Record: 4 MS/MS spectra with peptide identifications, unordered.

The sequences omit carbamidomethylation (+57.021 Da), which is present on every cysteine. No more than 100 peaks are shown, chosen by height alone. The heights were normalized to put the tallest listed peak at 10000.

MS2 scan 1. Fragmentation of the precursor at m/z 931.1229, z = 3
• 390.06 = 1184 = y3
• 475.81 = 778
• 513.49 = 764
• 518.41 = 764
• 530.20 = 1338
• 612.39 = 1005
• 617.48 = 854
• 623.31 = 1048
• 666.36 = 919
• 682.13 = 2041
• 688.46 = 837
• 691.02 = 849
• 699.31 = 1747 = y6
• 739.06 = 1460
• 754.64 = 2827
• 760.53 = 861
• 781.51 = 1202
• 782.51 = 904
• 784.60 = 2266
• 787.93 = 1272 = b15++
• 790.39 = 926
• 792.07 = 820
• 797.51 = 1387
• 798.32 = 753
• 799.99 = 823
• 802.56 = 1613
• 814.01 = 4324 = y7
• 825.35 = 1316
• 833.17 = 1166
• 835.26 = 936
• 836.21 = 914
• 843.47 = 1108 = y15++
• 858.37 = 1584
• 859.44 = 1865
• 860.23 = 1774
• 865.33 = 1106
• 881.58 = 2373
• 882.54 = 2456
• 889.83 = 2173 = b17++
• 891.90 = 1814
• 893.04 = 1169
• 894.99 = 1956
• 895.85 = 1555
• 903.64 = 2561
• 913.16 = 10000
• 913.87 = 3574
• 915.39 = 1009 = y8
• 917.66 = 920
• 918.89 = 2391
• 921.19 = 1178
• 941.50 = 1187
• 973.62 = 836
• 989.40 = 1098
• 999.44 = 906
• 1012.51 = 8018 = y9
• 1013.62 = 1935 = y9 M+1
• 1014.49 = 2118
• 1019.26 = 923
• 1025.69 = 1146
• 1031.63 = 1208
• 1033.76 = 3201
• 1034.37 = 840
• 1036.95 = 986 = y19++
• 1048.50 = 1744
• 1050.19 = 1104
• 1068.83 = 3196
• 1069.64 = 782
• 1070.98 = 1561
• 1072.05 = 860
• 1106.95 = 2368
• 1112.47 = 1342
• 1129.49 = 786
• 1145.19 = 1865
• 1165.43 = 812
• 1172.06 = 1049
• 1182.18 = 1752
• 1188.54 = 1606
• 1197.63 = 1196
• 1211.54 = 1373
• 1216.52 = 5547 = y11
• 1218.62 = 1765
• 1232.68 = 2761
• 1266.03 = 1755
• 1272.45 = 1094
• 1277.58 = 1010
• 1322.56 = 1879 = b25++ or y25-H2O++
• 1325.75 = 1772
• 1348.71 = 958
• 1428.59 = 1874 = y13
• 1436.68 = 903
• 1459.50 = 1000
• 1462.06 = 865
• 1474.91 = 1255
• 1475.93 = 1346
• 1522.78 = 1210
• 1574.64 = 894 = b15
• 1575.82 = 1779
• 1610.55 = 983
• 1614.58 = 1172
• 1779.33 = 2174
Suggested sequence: QAAATQFGSGWAWLVGM[Oxidation]PTDPLVENK with an M+1 precursor (fairly confident)

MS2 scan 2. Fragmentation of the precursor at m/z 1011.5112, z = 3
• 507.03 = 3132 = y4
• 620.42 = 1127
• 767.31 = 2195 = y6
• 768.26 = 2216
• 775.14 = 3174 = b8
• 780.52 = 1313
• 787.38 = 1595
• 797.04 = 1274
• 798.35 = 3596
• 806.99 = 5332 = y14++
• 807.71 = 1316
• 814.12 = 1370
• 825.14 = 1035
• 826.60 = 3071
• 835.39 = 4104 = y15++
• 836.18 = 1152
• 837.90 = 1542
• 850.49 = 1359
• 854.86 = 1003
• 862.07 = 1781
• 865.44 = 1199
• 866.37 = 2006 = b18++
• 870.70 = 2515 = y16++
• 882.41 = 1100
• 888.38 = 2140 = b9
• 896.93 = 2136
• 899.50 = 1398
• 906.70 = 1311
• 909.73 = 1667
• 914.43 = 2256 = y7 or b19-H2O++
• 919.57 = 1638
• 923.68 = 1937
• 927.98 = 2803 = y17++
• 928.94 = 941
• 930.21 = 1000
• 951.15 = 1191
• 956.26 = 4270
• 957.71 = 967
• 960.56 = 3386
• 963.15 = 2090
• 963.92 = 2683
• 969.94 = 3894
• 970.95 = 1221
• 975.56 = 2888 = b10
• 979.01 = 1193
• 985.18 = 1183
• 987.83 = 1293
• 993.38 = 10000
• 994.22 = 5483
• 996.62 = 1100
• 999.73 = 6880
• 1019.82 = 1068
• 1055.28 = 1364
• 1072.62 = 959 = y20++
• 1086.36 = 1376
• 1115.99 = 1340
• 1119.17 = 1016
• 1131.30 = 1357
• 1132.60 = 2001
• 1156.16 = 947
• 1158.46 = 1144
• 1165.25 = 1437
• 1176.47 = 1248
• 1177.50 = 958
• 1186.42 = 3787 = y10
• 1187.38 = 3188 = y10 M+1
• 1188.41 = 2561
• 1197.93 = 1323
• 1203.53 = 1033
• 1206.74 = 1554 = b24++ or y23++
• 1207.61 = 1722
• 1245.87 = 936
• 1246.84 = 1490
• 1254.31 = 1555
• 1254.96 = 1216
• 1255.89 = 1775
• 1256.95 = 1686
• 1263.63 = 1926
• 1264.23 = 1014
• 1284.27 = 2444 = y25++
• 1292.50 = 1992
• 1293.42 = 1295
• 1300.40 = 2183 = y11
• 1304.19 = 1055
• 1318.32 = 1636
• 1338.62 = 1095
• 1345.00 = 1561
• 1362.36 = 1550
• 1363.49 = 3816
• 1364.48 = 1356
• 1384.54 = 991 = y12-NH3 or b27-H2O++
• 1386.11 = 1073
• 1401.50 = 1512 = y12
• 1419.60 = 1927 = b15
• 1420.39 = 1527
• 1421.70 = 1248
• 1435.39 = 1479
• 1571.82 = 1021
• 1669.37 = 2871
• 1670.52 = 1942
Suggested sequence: LIHTGPGVLSMANAGPNTNGSQFFICTVK with an M+1 precursor (confident)

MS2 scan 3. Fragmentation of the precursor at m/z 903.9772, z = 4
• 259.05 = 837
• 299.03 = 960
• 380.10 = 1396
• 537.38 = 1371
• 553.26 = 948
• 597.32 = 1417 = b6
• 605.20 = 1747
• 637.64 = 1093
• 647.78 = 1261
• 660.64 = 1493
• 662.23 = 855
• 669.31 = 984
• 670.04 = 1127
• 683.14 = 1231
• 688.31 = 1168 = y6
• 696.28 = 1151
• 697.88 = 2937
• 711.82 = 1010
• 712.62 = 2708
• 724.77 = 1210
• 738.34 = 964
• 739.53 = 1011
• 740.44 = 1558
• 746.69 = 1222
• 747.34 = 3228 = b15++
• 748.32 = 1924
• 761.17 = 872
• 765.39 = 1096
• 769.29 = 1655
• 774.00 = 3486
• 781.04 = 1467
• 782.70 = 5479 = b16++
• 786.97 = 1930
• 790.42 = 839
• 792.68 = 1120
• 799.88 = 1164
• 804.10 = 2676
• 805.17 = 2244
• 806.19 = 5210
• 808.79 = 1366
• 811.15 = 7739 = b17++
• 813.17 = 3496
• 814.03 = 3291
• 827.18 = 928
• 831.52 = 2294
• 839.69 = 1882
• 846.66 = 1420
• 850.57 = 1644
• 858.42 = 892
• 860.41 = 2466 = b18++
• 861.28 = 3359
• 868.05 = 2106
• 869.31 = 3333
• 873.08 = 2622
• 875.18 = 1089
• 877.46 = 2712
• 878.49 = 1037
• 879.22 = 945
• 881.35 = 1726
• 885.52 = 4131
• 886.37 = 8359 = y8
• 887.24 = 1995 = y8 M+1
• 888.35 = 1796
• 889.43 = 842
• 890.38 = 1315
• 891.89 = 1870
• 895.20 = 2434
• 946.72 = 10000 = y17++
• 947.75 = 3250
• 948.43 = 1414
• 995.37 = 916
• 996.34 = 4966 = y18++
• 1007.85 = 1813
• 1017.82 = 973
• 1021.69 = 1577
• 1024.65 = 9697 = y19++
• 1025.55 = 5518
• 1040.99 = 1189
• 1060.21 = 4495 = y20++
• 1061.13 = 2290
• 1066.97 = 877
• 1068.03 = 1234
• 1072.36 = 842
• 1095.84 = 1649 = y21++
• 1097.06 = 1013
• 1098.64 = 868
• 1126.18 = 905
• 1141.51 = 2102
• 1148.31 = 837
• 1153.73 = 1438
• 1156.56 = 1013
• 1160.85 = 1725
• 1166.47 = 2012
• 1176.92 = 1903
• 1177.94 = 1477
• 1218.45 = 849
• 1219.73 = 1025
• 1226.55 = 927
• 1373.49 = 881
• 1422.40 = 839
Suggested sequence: AILLADM[Oxidation]AHISGLVAAGVVPSPFEYADVVTTTTHK with an M+2 precursor (fairly confident)

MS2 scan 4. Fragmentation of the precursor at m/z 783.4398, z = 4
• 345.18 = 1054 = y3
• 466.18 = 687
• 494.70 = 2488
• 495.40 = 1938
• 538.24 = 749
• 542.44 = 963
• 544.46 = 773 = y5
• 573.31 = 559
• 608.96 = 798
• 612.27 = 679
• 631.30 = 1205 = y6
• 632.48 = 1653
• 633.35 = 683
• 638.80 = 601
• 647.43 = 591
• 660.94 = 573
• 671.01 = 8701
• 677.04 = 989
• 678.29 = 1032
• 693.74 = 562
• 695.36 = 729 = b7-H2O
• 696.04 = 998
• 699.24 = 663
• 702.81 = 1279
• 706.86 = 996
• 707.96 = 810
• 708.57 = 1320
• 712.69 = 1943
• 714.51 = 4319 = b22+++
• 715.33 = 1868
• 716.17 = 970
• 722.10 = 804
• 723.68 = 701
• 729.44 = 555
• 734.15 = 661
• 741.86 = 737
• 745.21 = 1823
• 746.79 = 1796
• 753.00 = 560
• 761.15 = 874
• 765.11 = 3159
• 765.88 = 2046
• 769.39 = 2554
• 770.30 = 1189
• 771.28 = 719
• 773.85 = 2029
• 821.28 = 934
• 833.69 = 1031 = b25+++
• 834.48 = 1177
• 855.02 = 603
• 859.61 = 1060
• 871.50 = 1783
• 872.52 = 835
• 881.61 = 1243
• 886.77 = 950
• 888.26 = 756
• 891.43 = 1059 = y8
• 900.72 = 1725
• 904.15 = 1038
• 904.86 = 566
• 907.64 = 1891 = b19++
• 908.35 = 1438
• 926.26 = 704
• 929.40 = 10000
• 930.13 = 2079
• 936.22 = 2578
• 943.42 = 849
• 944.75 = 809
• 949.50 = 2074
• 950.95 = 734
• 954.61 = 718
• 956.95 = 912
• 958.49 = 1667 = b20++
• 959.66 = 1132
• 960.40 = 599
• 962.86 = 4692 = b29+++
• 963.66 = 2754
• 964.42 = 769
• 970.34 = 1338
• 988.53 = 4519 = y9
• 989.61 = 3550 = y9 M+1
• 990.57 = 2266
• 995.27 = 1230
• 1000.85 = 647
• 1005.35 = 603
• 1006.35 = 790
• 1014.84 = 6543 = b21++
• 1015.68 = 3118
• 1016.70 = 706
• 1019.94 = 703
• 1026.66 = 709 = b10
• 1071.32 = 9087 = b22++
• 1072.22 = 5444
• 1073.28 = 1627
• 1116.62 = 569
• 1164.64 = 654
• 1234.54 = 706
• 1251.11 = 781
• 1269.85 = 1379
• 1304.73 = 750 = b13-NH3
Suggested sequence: KGLAVEDVDVPVVGGHAGITILPLFSQATPK with an M+2 precursor (confident)

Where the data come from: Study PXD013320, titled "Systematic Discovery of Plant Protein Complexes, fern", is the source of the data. The sample is from Ceratopteris richardii. Cleavage enzyme: trypsin. Data acquired on Orbitrap Fusion. Expect fragment mass errors of up to 0.5 m/z.